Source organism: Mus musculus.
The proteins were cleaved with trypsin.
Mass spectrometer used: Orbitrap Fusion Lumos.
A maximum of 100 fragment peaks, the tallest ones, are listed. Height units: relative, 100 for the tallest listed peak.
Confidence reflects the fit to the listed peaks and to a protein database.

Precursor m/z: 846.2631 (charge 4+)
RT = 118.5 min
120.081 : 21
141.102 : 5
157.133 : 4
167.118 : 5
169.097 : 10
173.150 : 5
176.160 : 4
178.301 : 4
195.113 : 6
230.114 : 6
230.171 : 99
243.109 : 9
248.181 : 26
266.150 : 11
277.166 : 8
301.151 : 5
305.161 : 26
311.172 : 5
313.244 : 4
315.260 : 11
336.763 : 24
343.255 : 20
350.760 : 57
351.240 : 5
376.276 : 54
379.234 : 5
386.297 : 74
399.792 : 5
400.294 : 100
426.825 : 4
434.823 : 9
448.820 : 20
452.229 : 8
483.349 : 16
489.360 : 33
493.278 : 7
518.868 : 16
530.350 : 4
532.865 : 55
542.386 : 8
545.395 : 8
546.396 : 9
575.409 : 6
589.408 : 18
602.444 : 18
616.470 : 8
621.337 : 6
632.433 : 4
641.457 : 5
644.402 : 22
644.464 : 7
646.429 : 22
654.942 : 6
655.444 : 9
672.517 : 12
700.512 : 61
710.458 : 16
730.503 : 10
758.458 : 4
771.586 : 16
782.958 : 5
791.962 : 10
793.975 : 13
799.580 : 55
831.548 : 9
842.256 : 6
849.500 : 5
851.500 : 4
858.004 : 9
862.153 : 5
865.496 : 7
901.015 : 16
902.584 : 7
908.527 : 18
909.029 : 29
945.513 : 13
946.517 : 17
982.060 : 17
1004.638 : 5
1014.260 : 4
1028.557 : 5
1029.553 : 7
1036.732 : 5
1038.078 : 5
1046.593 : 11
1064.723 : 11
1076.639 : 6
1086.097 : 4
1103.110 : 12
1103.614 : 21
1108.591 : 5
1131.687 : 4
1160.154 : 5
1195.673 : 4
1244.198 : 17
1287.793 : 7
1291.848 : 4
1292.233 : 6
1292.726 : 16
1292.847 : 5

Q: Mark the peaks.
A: imm. F at 120.081 | internal PA-CO at 141.102 | internal PP-CO at 167.118 | internal PA at 169.097 | internal PP at 195.113 | internal TQ at 230.114 | whole tag at 230.171 | internal NQ at 243.109 | internal PPA at 266.150 | internal TQA at 301.151 | a1 at 315.260 | b1 at 343.255 | b2 2+ at 350.760 | y1 at 376.276 | internal PPAI at 379.234 | b3 2+ at 400.294 | b4 2+ at 448.820 | y2 at 489.360 | internal PPAIN at 493.278 | b6 2+ at 532.865 | b7 2+ at 589.408 | y3 at 602.444 | internal PPAINQ at 621.337 | y9 2+ at 644.402 | b8 2+ at 646.429 | a2 at 672.517 | b2 at 700.512 | b9 2+ at 710.458 | y4 at 730.503 | y11 2+ at 758.458 | a3 at 771.586 | y12 2+ at 793.975 | b3 at 799.580 | y5 at 831.548 | y13 2+ at 858.004 | y6 at 902.584 | y14 2+ at 908.527 | y14 2+ iso1 at 909.029 | y15 2+ at 982.060 | a6 at 1036.732 | b6 at 1064.723 | y17 2+ at 1103.110 | y17 2+ iso1 at 1103.614 | y8 at 1131.687 | y9 at 1287.793 | b8 at 1291.848 | y21 2+ at 1292.233 | y21 2+ iso1 at 1292.726 | b8 iso1 at 1292.847

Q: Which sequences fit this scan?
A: (tmt)-LK(tmt)VPPAINQFTQALDRQTATQLLK(tmt)
ID confidence: secure

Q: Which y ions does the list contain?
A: y1, y2, y3, y4, y5, y6, y8, y9, y11, y12, y13, y14, y15, y17 and y21.

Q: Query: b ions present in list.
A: b1, b2, b3, b4, b6, b7, b8 and b9.

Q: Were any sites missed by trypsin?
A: 2, C-terminal to K2 and R16.

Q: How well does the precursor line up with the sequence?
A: Calculated m/z 846.2602 implies an error of +3.4 ppm.